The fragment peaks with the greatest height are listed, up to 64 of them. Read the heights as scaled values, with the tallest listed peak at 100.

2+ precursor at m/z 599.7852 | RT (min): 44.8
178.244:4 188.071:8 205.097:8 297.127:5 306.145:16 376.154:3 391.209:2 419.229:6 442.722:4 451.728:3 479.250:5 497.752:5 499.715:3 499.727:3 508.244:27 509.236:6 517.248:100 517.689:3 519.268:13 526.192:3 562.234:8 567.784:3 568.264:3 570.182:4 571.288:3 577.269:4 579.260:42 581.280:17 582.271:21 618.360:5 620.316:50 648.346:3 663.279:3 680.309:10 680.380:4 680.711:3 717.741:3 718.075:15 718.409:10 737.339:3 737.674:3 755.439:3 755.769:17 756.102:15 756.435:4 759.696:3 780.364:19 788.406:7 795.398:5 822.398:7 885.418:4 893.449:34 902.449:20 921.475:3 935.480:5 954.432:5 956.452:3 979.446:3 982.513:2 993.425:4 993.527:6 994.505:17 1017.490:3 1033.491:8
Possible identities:
* RYAQTPANMF, high
Formula: C53H79N15O15S; Share of listed intensity explained: 48%; Bond coverage: 6 of 9; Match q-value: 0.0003; Source protein: Non-secretory ribonuclease (RNASE2, P10153); Stretches of unproven order: R1-A3, P6-A7
Peak assignments: 297.127 y2+; 391.209 b3+; 442.722 b8-H2O++; 451.728 b8++; 508.244 b9-H2O++; 517.248 b9++; 519.268 b4+; 562.234 y5-NH3+; 579.260 y5+; 620.316 b5+; 663.279 y6-NH3+; 680.309 y6+; 788.406 b7+; 885.418 b8-NH3+; 902.449 b8+; 1033.491 b9+
Probable co-eluting peptide: SEAAHQGVITW, 2+, precursor 599.80. Ions: 205.097 y1+; 306.145 y2+; 419.229 y3+; 780.364 b8+; 893.449 b9+; 982.513 y9+

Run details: The sample material stems from Homo sapiens. The sample: material: CD34-enriched hematopoietic progenitor cells from mobilized blood; clinical group: benign (no hematological malignancy); extract: HLA class I peptides (W6/32 immunoaffinity); method: nano-LC-MS/MS, Orbitrap Fusion Lumos, CID, positive. Protease: none. Fragmented by CID.